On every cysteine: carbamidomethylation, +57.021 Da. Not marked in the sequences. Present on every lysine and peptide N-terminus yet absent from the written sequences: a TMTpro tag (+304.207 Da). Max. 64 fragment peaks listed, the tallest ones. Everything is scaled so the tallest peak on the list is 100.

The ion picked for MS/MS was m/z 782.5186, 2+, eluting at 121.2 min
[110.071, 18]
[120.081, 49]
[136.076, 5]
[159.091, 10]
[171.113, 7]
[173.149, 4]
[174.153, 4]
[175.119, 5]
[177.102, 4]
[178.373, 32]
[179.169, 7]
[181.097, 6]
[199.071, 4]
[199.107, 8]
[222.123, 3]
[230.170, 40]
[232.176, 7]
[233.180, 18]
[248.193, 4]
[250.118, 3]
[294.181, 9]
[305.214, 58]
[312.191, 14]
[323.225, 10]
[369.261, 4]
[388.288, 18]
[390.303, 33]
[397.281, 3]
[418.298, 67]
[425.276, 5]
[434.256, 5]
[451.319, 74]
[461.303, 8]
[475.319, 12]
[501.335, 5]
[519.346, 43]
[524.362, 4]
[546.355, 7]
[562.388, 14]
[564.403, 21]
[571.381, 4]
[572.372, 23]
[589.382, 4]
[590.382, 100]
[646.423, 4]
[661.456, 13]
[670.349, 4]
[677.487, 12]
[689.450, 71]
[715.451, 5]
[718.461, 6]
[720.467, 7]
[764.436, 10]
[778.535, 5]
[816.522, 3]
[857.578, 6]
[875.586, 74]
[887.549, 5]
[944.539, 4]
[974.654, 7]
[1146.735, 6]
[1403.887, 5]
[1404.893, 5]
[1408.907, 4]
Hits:
#1 ITAVPTLLK | 0.99
Modified residues: only the fixed ones
Molecular formula: C61[13C]14H132N12[15N]4O18
Mass error: -1.9 ppm
Cleavages seen: 8 of 8
Protein match: Thioredoxin domain-containing protein 17 (Txndc17, Q9CQM5)
Residues whose order the peaks leave open: none
Fragment ions: 590.382 is b3, 875.586 is y5, 451.319 is y1, 689.450 is b4, 418.298 is b1, 305.214 is cleaved tag, 519.346 is b2, 390.303 is a1, 572.372 is b3-H2O, 564.403 is y2, 562.388 is a3, 312.191 is internal PTL, 661.456 is a4, 677.487 is y3, 294.181 is internal PTL-H2O, 199.107 is internal PT, 974.654 is y6, 171.113 is internal AV, 857.578 is y5-H2O, 181.097 is internal PT-H2O, 1146.735 is y8, 501.335 is b2-H2O, 778.535 is y4, 425.276 is internal PTLL, 887.549 is b6

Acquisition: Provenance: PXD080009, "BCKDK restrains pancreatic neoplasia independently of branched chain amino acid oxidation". The sample derives from Mus musculus. Experimental condition: material: pancreas tissue; extract: phosphopeptide enrichment (Fe-NTA). The protein sample was treated with trypsin for digestion. Measured on Orbitrap Fusion Lumos (HCD).